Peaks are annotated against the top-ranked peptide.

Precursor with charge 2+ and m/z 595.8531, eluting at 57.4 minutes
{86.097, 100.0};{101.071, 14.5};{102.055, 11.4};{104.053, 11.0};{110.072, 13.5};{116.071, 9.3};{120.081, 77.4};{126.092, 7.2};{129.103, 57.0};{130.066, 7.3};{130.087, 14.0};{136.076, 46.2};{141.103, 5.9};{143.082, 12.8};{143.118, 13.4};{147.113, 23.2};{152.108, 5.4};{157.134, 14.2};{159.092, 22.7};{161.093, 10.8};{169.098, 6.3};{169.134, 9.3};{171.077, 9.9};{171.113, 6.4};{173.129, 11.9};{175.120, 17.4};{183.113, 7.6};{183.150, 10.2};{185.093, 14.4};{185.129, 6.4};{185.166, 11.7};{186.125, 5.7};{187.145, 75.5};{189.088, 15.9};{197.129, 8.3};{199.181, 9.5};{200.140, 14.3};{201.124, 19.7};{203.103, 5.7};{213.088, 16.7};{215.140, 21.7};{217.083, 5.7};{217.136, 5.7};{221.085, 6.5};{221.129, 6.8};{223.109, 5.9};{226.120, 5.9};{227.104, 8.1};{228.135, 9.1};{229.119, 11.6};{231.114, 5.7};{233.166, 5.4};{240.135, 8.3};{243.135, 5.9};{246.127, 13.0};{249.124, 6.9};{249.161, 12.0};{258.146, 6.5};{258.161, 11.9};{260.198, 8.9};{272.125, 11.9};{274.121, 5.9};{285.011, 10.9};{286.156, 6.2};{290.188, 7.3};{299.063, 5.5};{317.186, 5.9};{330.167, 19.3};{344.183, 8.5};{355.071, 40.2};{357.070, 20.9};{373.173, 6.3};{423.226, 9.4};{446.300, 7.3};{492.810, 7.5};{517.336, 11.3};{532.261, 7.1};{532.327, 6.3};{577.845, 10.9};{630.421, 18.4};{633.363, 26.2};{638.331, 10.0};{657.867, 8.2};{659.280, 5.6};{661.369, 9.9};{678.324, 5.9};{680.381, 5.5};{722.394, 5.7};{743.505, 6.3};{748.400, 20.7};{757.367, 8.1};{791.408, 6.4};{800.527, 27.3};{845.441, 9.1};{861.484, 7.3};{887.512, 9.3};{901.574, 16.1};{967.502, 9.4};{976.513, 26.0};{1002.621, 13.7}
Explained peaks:
L/I immonium	86.097
y1-H2O	129.103
y1-NH3	130.087
y1	147.113
a2	161.093
b2-H2O	171.077
b2	189.088
internal ASV-H2O	240.135
internal ASV	258.146
y2	260.198
b3-H2O	272.125
b4-H2O	373.173
y4	446.300
y10-H2O++	492.810
y5	517.336
y6	630.421
y7	743.505
y8	800.527
y9	901.574
y10	1002.621
Match: STTTGLLASVLK
Reliability: confident, 99%
Modified residues: none
Elemental formula: C52H95N13O18
Theoretical neutral mass: 1189.6918 Da
Precursor error: -0.1 ppm
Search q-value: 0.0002
Precursor neutral mass: 1189.692 Da
Order not shown by the fragments: S1-T2, S9-V10

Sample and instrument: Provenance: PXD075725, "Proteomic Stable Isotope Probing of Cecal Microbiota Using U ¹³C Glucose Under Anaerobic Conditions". The sample: organism: mouse cecal microbiota; treatment: 100% U-13C glucose labelling; medium: deoxygenated M9 medium with 0.3 g/L sodium thioglycolate; setting: anaerobic incubation. The enzyme used for digestion was trypsin. Acquired on Orbitrap Fusion Lumos with HCD.